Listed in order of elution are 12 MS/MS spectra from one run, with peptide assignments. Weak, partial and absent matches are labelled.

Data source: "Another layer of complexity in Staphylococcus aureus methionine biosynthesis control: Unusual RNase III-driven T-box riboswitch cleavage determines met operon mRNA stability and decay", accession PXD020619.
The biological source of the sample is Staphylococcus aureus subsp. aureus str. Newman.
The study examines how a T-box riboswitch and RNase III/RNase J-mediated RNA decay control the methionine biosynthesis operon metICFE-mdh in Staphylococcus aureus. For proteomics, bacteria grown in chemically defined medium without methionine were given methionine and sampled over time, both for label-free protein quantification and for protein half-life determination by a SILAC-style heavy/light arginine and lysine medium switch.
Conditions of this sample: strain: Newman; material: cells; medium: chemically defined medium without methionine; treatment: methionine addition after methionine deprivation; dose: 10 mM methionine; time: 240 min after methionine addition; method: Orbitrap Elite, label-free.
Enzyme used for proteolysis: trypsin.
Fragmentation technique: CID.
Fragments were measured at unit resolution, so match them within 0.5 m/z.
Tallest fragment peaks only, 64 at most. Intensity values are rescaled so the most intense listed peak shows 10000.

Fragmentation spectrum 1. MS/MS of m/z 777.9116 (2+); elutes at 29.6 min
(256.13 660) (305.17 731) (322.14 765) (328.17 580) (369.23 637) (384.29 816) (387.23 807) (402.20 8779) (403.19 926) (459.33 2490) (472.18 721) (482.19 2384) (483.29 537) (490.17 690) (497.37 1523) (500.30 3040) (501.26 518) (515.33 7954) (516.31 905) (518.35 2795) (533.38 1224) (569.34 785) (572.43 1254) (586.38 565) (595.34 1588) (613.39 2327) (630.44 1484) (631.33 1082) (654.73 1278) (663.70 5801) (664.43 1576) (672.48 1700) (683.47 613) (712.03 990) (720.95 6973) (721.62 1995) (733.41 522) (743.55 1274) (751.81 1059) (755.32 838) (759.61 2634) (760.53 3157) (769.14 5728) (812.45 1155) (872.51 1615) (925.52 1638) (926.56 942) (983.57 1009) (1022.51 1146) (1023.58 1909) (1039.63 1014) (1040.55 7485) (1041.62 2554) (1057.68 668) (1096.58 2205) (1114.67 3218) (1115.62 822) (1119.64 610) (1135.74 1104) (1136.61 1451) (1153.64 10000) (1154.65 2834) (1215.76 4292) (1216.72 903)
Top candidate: NPQTGK[+57.0215]EIDIPASK, leaning
Neutral mass: 1553.809 Da
Labelled peaks:
305.17,y3
322.14,b3-H2O
384.29,y4-H2O
402.20,y4
403.19,y4 13C
497.37,y5-H2O
515.33,y5
516.31,y5 13C
613.39,y6-NH3
630.44,y6
672.48,y12++
683.47,b6
720.95,y13++
743.55,y7
769.14,parent-H2O++
812.45,b7
872.51,y8
925.52,b8
926.56,b8 13C
1022.51,b9-H2O
1023.58,b9-NH3
1039.63,y9-H2O
1040.55,b9
1041.62,b9 13C
1057.68,y9
1114.67,y10
1115.62,y10 13C
1136.61,b10-NH3
1153.64,b10
1154.65,b10 13C
1215.76,y11
1216.72,y11 13C

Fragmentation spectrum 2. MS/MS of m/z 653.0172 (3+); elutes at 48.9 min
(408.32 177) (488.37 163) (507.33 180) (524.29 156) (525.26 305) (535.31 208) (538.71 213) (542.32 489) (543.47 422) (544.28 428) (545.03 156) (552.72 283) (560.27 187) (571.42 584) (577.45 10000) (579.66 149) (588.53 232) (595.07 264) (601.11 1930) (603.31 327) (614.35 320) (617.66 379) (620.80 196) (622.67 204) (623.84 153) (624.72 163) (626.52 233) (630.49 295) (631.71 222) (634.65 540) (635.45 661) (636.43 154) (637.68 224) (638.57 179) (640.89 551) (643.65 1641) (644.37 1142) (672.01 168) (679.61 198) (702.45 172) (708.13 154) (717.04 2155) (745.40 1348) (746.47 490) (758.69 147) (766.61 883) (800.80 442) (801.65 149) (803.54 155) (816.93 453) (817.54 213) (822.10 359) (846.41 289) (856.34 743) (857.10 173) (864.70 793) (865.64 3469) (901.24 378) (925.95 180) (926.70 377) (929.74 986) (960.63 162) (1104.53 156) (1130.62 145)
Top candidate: VGAPTVEGATVTATVN[+0.9840]KQGR, leaning / VGAPTVEGATVTATVNKQ[+0.9840]GR, doubtful
From protein: Large ribosomal subunit protein bL21 (rplU, A6QHI9) | Neutral mass: 1956.030 Da
Labelled peaks (top candidate):
525.26,b6
542.32,b12++
577.45,y17+++
588.53,y11++
601.11,y18+++
603.31,y5
643.65,y13-H2O++ or y13-NH3++
717.04,y14++
766.61,y15++
816.93,y16++
865.64,y17++
901.24,y18++
929.74,y19++

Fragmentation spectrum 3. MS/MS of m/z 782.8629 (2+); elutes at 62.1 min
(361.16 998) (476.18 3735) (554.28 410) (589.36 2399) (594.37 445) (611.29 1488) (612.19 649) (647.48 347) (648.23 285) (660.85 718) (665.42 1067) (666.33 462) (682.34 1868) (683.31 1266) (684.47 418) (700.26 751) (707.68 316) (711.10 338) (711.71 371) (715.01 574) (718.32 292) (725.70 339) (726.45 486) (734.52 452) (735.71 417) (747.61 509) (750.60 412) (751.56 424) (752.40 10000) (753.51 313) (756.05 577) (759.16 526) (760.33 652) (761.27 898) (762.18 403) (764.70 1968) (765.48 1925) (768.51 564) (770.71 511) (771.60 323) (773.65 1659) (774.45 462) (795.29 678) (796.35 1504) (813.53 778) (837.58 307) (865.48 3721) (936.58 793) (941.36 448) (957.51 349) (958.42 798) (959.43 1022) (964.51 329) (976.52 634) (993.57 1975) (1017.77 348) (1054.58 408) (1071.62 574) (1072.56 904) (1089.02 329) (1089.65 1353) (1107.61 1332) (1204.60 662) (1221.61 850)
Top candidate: EDVNNGAIYIN[+0.9840]GER, confident
Bonds covered: 10 of 13 | From protein: Tyrosine--tRNA ligase (tyrS, A6QHR2) | Neutral mass: 1563.711 Da
Labelled peaks:
361.16,y3
476.18,y4
589.36,y5
611.29,b6-H2O
660.85,y12++
682.34,b7-H2O
700.26,b7
752.40,y6
753.51,y6 13C
796.35,b8-NH3
813.53,b8
865.48,y7
936.58,y8
958.42,b9-H2O
959.43,b9-NH3
993.57,y9
1071.62,b10-H2O
1072.56,b10-NH3
1089.65,b10
1107.61,y10
1221.61,y11

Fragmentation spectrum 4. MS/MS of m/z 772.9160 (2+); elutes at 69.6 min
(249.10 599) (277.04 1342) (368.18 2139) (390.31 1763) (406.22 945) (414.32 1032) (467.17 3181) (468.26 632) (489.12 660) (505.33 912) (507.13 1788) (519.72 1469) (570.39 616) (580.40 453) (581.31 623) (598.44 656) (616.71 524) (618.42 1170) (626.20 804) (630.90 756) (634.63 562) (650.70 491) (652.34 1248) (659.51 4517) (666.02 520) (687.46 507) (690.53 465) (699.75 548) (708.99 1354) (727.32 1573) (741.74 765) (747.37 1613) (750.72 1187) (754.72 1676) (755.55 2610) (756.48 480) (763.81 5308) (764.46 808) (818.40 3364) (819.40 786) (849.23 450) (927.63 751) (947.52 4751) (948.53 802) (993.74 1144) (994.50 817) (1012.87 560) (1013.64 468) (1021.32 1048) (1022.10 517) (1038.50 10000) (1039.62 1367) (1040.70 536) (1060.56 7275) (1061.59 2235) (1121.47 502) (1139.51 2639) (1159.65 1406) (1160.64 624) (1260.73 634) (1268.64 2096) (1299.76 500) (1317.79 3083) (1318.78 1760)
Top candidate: [+57.0215]-AVGTVIEAELDKSR, leaning
Neutral mass: 1543.817 Da
Labelled peaks:
368.18,b4-H2O
390.31,y3
467.17,b5-H2O
505.33,y4
570.39,a6
580.40,b6-H2O
581.31,b6-NH3
598.44,b6
618.42,y5
630.90,y11++
659.51,y12++
708.99,y13++
727.32,b7
747.37,y6
763.81,parent-H2O++
818.40,y7
819.40,y7 13C
927.63,b9
947.52,y8
948.53,y8 13C
1060.56,y9
1061.59,y9 13C
1159.65,y10
1160.64,y10 13C
1260.73,y11
1299.76,y12-H2O
1317.79,y12
1318.78,y12 13C

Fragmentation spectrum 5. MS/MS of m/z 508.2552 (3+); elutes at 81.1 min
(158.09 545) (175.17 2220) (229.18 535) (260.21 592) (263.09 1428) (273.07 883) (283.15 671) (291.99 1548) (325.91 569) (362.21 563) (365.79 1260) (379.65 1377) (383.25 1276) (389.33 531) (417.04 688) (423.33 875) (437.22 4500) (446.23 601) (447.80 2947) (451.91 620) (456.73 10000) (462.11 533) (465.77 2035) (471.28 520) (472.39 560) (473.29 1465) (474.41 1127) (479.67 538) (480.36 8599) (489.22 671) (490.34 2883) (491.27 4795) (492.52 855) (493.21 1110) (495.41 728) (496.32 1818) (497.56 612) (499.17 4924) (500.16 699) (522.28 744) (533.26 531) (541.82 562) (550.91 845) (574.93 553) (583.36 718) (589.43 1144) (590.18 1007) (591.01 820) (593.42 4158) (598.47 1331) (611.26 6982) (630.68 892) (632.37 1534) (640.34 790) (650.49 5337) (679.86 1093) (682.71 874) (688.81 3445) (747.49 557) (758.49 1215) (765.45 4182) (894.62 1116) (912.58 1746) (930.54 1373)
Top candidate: EHASSVFN[+0.9840]GIGYIK, confident
Bonds covered: 8 of 13 | From protein: FeS assembly protein SufD (sufD, A0A0H3KFA1) | Neutral mass: 1521.744 Da
Labelled peaks:
260.21,y2
325.91,y6++
379.65,b7++
383.25,y7++
423.33,y3
437.22,b8++
456.73,y8++ or b9-H2O++
465.77,b9++
480.36,y4
522.28,b10++
550.91,b11++
583.36,a6
593.42,y5
611.26,b6
632.37,b12++ or y6-H2O
650.49,y6
679.86,b13-H2O++
688.81,b13++
758.49,b7
765.45,y7
912.58,y8
930.54,b9

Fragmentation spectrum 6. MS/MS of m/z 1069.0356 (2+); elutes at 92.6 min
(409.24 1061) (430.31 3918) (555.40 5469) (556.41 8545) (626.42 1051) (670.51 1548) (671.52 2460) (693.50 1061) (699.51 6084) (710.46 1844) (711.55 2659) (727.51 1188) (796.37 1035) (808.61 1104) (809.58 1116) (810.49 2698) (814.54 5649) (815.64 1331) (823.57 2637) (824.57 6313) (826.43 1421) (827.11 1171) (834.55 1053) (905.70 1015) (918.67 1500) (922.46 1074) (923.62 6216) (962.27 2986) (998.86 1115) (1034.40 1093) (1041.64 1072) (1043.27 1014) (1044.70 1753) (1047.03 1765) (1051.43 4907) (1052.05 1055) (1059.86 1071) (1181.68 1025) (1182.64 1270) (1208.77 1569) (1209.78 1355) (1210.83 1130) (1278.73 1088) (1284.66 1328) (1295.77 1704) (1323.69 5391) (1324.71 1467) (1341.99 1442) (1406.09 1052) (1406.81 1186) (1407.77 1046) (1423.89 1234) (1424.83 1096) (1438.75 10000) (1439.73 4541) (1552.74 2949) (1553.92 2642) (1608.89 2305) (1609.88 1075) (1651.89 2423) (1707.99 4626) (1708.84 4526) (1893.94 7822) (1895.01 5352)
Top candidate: TLSAIVEQNHDDN[+0.9840]GIVWPK, confident
Bonds covered: 14 of 18 | From protein: Proline--tRNA ligase (proS, A6QGG3) | Neutral mass: 2136.057 Da
Labelled peaks:
430.31,y3
699.51,y6
814.54,y7
815.64,y7 13C
824.57,b8-H2O
826.43,y14++
918.67,y16++
962.27,y17++
1044.70,y9
1181.68,y10
1208.77,b11
1209.78,b11 13C
1278.73,y11-NH3
1295.77,y11
1323.69,b12
1324.71,b12 13C
1406.81,y12-NH3
1407.77,y12-NH3 13C
1423.89,y12
1424.83,y12 13C
1438.75,b13
1439.73,b13 13C
1552.74,y13
1553.92,y13 13C
1608.89,b15
1609.88,b15 13C
1651.89,y14
1707.99,b16
1708.84,b16 13C
1893.94,b17
1895.01,b17 13C

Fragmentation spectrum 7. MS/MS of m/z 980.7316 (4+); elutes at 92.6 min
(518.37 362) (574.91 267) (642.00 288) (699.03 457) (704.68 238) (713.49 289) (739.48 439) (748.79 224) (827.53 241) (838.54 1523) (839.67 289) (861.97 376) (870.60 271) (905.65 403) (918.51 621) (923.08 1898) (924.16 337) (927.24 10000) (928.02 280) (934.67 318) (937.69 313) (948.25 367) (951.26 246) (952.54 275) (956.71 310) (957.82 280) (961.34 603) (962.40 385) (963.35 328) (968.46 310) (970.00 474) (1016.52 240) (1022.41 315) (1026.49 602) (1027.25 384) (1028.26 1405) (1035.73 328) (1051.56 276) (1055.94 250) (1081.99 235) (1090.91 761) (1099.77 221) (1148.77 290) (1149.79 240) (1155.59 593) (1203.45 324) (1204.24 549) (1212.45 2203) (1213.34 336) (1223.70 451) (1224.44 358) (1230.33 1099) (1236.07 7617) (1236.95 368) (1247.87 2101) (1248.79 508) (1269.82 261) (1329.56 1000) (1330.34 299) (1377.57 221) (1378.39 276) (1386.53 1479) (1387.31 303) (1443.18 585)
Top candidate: LTPPRQENVLNYANEQ[+0.9840]LEEQNSKGDNVVDINSYK, leaning / LTPPRQENVLNYAN[+0.9840]EQLEEQNSKGDNVVDINSYK, doubtful / LTPPRQENVLNYANEQLEEQN[+0.9840]SKGDNVVDINSYK, doubtful
From protein: Phage cI-like repressor (NWMN_1921, A0A0H3KDZ7) | Neutral mass: 3918.897 Da
Labelled peaks (top candidate):
739.48,y6
838.54,y7
839.67,y7 13C
937.69,y8
970.00,y17++
1028.26,b27+++ or y27-NH3+++
1035.73,b9
1051.56,y9
1155.59,y20++
1212.45,y21++
1223.70,y11
1236.07,y32+++
1247.87,y22++
1329.56,y23++
1386.53,y24++

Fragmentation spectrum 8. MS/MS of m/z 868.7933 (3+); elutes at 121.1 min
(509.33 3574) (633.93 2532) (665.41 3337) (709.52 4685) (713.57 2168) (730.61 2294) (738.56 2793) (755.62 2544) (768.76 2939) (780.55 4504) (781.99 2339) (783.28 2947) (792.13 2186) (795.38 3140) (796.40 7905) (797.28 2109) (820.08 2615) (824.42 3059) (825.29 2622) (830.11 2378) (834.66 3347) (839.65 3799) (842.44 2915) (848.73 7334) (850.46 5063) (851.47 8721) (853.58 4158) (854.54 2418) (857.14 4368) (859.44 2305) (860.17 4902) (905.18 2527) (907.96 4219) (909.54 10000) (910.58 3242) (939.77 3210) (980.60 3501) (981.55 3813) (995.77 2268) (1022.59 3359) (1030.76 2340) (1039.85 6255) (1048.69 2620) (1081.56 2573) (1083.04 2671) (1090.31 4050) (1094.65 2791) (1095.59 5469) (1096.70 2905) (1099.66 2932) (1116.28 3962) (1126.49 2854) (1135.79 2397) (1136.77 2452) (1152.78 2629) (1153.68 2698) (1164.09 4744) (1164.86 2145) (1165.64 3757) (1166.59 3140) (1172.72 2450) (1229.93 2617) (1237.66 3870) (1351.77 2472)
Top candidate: VHVPYAITVN[+0.9840]GTSQNILSSLTFNK, fairly confident
Bonds covered: 13 of 23 | From protein: 65 kDa membrane protein (NWMN_1872, A6QIG2) | Neutral mass: 2603.358 Da
Labelled peaks:
509.33,y4
709.52,y6
755.62,y14++
780.55,b7
792.13,b15++
796.40,y7
797.28,y7 13C
848.73,b16++
905.18,b17++
909.54,y8
910.58,y8 13C
980.60,b9
1022.59,y9
1048.69,b20++
1095.59,b10
1096.70,b10 13C
1136.77,y10
1152.78,b11
1172.72,b22++
1229.93,b23++
1351.77,y12

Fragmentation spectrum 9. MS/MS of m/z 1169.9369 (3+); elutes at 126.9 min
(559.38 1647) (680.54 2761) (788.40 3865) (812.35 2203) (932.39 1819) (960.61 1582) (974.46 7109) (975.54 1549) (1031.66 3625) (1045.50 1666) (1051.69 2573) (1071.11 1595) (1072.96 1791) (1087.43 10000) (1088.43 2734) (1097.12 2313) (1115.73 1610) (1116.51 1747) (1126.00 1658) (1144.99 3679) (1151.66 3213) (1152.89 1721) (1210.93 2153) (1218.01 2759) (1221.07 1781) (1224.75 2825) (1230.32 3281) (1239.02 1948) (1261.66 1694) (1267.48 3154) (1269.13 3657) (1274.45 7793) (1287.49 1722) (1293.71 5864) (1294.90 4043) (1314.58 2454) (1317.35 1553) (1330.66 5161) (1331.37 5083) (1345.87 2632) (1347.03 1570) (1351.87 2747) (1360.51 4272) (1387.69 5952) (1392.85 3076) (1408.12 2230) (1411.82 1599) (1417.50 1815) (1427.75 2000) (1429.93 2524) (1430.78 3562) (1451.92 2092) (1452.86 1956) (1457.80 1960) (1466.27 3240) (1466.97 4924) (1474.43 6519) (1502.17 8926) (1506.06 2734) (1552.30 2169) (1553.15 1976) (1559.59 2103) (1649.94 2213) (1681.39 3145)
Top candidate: VAGNYAASLLAQTNANK[+58.0055]LGYDQVLWLDGVEQK, leaning
Neutral mass: 3506.789 Da
Labelled peaks:
788.40,y7
960.61,b10
974.46,y8
975.54,y8 13C
1087.43,y9
1088.43,y9 13C
1115.73,y19-H2O++
1210.93,b23++
1239.02,y21++
1267.48,b24++
1274.45,y22++
1314.58,y11
1331.37,y23++
1351.87,b25-H2O++
1360.51,b25++
1387.69,y24++
1417.50,b26++
1427.75,b15-H2O
1429.93,y12
1457.80,y26-H2O++
1466.97,y26++
1502.17,y27++
1559.59,b16
1649.94,y14
1681.39,b31++

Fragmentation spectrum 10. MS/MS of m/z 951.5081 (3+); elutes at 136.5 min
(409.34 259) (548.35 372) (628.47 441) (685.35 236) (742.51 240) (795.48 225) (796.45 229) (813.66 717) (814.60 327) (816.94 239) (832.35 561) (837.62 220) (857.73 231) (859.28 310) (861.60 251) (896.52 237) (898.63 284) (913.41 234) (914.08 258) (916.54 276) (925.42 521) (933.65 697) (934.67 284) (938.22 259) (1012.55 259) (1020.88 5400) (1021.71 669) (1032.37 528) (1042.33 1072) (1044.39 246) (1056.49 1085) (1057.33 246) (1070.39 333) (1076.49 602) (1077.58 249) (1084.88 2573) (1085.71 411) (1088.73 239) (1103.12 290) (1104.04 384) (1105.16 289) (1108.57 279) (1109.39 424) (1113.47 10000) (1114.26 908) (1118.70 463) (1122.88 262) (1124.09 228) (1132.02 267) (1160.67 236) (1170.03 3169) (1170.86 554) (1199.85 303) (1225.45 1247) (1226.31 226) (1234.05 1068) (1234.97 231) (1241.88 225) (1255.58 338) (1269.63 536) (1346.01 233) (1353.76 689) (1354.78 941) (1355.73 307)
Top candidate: LAMAQLGGAPQLDLQMAVVNALKEN[+0.9840]GAK, leaning / LAMAQLGGAPQLDLQMAVVN[+0.9840]ALKENGAK, doubtful
From protein: Iron-sulfur cluster carrier protein (NWMN_2067, A0A0H3K9T9) | Neutral mass: 2851.502 Da
Labelled peaks (top candidate):
628.47,b6
685.35,b7
795.48,b9-H2O
796.45,b9-NH3
1020.88,y19++
1056.49,y20++
1084.88,y21++
1113.47,y22++
1170.03,y23++
1234.05,y24++
1353.76,b27++

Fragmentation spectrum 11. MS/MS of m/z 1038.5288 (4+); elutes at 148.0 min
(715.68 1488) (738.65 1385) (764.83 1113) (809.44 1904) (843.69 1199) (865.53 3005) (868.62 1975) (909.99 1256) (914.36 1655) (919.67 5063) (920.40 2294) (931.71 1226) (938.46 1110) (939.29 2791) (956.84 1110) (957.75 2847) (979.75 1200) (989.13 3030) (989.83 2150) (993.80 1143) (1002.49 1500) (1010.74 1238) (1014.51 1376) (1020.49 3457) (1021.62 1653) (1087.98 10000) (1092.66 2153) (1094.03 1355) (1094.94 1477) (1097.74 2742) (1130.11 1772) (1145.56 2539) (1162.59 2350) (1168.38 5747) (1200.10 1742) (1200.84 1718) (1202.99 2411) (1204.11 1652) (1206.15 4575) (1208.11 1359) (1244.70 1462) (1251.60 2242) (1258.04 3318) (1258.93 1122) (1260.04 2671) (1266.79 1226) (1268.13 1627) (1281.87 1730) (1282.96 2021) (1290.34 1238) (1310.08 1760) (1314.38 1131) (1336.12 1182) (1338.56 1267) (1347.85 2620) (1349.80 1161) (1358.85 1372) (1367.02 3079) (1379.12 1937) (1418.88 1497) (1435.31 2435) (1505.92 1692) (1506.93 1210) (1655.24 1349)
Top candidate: LGIDHIDLYQLHGGTIDDPLDETISAFDELKQEGIIR picked at isotope +1, leaning
Neutral mass: 4150.086 Da (M+1 peak)
Labelled peaks:
738.65,b13++
843.69,y7
931.71,b17++
989.13,b18++
1087.98,y19++
1094.03,b20++
1168.38,b10 or y31+++
1200.84,y10
1202.99,y21++
1266.79,b23++
1281.87,b11
1310.08,y23++
1338.56,y24++
1347.85,y11
1367.02,y25++ or b25++
1418.88,y12 or b12
1435.31,y26++
1505.92,y13
1506.93,y13 13C

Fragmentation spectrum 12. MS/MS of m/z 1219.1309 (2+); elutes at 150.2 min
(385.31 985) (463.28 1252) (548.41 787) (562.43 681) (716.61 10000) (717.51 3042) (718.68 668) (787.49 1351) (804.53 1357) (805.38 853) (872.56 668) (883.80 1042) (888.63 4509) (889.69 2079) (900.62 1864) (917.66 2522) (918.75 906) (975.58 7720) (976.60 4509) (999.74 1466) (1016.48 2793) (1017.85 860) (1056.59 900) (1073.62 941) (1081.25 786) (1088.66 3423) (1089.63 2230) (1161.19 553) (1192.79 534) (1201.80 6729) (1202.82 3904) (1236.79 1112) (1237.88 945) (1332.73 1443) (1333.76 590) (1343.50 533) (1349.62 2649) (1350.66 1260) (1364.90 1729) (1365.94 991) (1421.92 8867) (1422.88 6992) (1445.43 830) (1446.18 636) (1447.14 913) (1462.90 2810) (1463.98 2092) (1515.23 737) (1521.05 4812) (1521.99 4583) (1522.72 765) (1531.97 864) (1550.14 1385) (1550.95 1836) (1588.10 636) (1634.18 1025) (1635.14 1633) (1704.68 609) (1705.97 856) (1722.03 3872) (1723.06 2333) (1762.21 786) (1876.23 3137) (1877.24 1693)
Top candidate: [+57.0215]-GYNAVNQIVGYLLSGDPAYIPR, tentative
Neutral mass: 2436.247 Da
Labelled peaks:
385.31,y3
463.28,b4
548.41,y4
562.43,b5
716.61,y6
717.51,y6 13C
787.49,b7-NH3
804.53,b7
805.38,b7 13C
872.56,y16-H2O++
888.63,y8
889.69,y8 13C
900.62,b8-NH3
917.66,b8
918.75,b8 13C
975.58,y9
976.60,y9 13C
999.74,b9-NH3
1056.59,b10-NH3
1073.62,b10
1088.66,y10
1089.63,y10 13C
1201.80,y11
1202.82,y11 13C
1236.79,b11
1237.88,b11 13C
1332.73,b12-NH3
1333.76,b12-NH3 13C
1364.90,y12
1365.94,y12 13C
1421.92,y13
1422.88,y13 13C
1462.90,b13
1463.98,b13 13C
1521.05,y14
1521.99,y14 13C
1531.97,b14-H2O
1634.18,y15
1722.03,b16
1723.06,b16 13C
1762.21,y16
1876.23,y17
1877.24,y17 13C